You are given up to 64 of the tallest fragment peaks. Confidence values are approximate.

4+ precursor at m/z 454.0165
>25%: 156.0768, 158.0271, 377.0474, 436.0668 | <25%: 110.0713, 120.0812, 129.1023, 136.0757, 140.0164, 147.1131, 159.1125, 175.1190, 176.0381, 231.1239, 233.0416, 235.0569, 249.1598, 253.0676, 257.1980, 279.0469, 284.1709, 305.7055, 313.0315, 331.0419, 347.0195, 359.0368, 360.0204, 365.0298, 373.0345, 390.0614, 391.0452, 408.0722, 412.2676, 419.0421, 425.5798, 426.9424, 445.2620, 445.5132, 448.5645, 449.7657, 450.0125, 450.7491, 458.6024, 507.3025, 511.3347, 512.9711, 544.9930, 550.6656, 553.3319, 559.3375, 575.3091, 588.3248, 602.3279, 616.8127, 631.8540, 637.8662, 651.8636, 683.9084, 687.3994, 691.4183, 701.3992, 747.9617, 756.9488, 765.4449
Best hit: YLEERRVKEVVKKH, 99%
Modifications: none; Elemental formula: C81H137N25O22; Precursor mass error: -0.1 ppm; Cleavages seen: 8 of 13; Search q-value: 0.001; Measured neutral mass: 1812.037 Da
Ion assignments:
- 110.0713: imm. H
- 136.0757: imm. Y
- 156.0768: y1
- 249.1598: a2
- 284.1709: y2
- 305.7055: y5^2
- 412.2676: y3
- 426.9424: y10^3
- 511.3347: y4
- 512.9711: y12^3
- 550.6656: y13^3
- 553.3319: b13^3
- 602.3279: b9^2
- 651.8636: b10^2
- 701.3992: b11^2
- 765.4449: b12^2

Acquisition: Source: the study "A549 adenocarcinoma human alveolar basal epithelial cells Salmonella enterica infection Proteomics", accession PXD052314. The study covers Escherichia coli and Homo sapiens. Recorded for this sample: strain: A549; material: cells. Measurement was carried out with no protease digestion. Measured on Orbitrap Exploris 480 (HCD).